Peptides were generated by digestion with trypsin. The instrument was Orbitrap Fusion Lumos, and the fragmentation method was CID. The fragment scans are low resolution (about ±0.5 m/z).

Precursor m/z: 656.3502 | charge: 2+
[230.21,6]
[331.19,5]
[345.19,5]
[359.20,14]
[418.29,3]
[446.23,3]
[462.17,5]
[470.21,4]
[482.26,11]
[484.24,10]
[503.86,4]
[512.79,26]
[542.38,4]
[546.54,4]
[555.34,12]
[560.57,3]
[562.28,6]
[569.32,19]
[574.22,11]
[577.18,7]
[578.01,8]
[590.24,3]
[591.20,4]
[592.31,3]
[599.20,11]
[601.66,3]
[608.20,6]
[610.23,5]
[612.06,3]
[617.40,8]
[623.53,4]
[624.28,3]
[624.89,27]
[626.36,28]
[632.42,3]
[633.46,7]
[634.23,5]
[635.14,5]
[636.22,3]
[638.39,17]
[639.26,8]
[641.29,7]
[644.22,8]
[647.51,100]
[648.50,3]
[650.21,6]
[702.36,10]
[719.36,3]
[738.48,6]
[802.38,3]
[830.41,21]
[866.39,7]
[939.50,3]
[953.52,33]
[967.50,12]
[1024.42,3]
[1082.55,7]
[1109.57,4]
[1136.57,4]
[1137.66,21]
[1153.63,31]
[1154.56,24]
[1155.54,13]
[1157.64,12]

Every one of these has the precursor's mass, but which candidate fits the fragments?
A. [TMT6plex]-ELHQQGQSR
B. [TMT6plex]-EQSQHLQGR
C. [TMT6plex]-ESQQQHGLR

Selected: C, [TMT6plex]-ESQQQHGLR. Matching b and y ions: 5 for A, 8 for B and 17 for C.

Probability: 99%
Explained peaks: 331.19 (a1), 345.19 (y3), 359.20 (b1), 418.29 (a2), 446.23 (b2), 482.26 (y4), 484.24 (b6++), 512.79 (b7++), 569.32 (b8++), 574.22 (b3), 647.51 (p-H2O++), 702.36 (b4), 738.48 (y6), 802.38 (a5), 830.41 (b5), 866.39 (y7), 939.50 (a6), 953.52 (y8), 967.50 (b6), 1024.42 (b7), 1109.57 (a8), 1137.66 (b8)